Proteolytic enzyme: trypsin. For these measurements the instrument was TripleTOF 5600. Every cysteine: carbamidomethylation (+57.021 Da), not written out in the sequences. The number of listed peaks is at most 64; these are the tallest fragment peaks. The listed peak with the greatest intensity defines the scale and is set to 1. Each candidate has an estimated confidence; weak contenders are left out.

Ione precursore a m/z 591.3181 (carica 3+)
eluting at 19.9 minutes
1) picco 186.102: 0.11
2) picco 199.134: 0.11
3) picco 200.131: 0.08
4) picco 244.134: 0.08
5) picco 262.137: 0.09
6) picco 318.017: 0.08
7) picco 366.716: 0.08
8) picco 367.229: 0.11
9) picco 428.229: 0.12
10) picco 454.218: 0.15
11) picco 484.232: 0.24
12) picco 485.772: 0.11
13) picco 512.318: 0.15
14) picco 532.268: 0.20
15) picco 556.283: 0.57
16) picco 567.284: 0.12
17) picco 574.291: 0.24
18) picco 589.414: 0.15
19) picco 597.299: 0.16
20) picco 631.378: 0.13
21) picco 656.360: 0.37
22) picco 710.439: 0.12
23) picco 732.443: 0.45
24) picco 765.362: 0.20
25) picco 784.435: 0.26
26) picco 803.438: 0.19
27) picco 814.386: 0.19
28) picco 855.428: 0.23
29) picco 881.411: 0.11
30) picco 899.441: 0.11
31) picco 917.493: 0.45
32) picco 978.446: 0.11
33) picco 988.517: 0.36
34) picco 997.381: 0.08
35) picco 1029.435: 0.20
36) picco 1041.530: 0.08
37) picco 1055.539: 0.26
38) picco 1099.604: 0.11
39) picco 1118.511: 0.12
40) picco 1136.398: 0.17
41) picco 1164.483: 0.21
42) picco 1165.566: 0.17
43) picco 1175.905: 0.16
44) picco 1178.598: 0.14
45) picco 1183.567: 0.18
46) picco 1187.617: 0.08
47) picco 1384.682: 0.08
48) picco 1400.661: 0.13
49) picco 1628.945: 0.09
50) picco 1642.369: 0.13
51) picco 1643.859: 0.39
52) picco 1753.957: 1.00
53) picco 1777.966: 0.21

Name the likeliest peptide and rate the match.
KDLDLAQANATDQLKK
Probability correct: 0.99

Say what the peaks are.
917.493 (y8), 732.443 (y6), 1643.859 (y15), 656.360 (b6), 988.517 (y9), 784.435 (b7), 855.428 (b8), 803.438 (y7), 454.218 (b4-H2O), 631.378 (y5), 428.229 (b8++), 1099.604 (y10-NH3), 485.772 (y9-H2O++), 244.134 (b2), 366.716 (y6++), 1187.617 (y11), 1384.682 (b13)

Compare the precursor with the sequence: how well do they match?
Theoretical m/z 591.3231; mass error -8.5 ppm.

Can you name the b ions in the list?
b2, b6, b7, b8 and b13.